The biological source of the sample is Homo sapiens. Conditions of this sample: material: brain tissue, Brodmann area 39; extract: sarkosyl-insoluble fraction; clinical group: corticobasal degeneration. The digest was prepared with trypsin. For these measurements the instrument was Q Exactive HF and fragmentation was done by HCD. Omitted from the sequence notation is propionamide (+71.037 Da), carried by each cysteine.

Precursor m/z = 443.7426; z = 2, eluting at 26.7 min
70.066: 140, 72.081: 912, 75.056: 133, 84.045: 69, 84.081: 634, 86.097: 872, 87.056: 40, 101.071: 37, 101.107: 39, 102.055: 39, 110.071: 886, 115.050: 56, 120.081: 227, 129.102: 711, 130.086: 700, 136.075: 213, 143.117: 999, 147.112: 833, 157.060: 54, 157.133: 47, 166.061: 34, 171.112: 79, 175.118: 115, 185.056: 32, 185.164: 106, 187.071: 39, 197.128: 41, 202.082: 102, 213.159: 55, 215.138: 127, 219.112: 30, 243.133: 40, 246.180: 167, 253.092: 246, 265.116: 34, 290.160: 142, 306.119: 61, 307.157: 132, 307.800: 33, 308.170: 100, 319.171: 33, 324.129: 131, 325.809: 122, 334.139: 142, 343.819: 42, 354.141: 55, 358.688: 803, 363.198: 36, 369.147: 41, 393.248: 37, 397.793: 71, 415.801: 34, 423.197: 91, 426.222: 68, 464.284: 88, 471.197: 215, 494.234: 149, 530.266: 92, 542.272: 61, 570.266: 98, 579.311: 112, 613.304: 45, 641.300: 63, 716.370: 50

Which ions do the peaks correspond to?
{"147.112": "y1", "246.180": "y2", "393.248": "y3", "464.284": "y4", "579.311": "y5", "290.160": "y5++", "716.370": "y6", "358.688": "y6++", "171.112": "b2", "308.170": "b3", "423.197": "b4", "494.234": "b5", "641.300": "b6", "129.102": "y1-H2O", "130.086": "y1-NH3", "143.117": "a2", "613.304": "a6", "187.071": "internal DA", "219.112": "internal AF", "253.092": "internal HD", "324.129": "internal HDA", "334.139": "internal DAF", "471.197": "internal HDAF", "72.081": "immonium V", "84.081": "immonium K-NH3", "86.097": "immonium L/I", "101.107": "immonium K", "110.071": "immonium H", "120.081": "immonium F"}

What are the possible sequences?
GIHDAFVK (confidence 0.99)